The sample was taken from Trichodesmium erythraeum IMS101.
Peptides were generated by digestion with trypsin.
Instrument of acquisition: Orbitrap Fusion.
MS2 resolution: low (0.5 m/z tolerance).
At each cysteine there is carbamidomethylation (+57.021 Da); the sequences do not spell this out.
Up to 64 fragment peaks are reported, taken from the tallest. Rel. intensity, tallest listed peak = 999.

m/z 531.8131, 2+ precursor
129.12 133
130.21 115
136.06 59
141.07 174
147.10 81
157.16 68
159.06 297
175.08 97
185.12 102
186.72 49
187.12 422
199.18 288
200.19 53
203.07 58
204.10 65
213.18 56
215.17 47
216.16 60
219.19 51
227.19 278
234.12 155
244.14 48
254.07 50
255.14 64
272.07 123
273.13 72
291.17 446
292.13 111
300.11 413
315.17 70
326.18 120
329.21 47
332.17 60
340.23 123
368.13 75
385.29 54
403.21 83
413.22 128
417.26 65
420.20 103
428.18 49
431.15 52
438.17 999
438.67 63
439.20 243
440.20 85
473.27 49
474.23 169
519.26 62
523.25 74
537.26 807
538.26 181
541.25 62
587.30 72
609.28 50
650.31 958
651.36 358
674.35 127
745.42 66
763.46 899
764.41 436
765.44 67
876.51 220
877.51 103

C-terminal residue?
It is lysine (K).

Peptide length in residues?
Number of residues: 10.

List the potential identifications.
GEILIVFGSK (secure, 99%)

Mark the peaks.
129.12 y1-H2O; 147.10 y1; 159.06 a2; 187.12 b2; 216.16 y2-H2O; 234.12 y2; 272.07 a3; 291.17 y3; 300.11 b3; 326.18 y6^2+; 385.29 a4; 413.22 b4; 420.20 y4-H2O; 438.17 y4; 519.26 y5-H2O; 537.26 y5; 538.26 y5 iso1; 650.31 y6; 651.36 y6 iso1; 745.42 y7-H2O; 763.46 y7; 764.41 y7 iso1; 876.51 y8; 877.51 y8 iso1

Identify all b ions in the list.
b2, b3 and b4.

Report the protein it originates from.
Carboxymethylenebutenolidase (Tery_0392, Q119G4), residues 173 to 182.

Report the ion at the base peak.
m/z 438.17 corresponds to y4, i.e. the last 4 residues (FGSK), charge 1+.

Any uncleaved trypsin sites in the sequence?
Missed sites: 0.